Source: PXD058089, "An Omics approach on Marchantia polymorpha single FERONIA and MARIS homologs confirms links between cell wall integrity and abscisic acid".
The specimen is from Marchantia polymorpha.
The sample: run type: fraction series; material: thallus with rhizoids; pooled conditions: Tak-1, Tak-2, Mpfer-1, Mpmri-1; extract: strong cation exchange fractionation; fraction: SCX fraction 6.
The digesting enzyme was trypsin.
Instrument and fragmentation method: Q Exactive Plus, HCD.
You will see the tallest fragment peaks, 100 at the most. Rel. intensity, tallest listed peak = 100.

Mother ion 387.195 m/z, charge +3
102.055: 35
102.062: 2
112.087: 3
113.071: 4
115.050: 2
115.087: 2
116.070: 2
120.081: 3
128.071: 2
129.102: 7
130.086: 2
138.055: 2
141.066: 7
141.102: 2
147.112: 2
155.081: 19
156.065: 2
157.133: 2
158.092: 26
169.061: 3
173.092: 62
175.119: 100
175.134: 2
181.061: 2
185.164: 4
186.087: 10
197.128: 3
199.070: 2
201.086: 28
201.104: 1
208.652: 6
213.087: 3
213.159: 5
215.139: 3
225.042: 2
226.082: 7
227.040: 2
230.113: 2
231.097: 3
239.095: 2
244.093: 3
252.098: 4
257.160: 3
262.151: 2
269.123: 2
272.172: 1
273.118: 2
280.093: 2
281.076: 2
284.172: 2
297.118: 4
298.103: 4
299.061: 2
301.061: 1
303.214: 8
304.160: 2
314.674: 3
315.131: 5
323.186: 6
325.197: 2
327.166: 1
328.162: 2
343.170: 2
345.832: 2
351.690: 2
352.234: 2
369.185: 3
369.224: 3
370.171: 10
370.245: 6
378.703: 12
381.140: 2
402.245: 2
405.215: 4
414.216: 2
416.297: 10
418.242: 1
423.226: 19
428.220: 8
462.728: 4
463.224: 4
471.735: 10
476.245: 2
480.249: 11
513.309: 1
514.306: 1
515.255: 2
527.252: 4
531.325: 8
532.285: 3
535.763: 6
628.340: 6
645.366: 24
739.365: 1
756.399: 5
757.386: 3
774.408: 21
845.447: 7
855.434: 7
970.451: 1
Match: AENAENDLKR (confidence 99%)
Chemical formula: C46H78N16O19; Backbone bonds with an ion: 8 of 9; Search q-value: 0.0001; Source protein: Uncharacterized protein (AXG93_1478s1080, A0A176VNK7); Location: 105-114; Organism: Marchantia polymorpha; Measured neutral mass: 1158.563 Da
Fragment matches:
  102.055 immonium E
  112.087 immonium R-17
  158.092 y1-17
  173.092 a2
  175.119 y1
  186.087 internal NA
  201.086 b2
  208.652 y3(2+)
  226.082 internal EN-18
  244.093 internal EN
  257.160 y4-18(2+)
  297.118 b3-18
  298.103 b3-17
  303.214 y2
  314.674 y5-17(2+)
  315.131 b3
  323.186 y5(2+)
  378.703 y6-18(2+)
  416.297 y3
  423.226 y7(2+)
  471.735 y8-17(2+)
  480.249 y8(2+)
  513.309 y4-18
  531.325 y4
  535.763 y9-18(2+)
  628.340 y5-17
  645.366 y5
  756.399 y6-18
  757.386 y6-17
  774.408 y6
  845.447 y7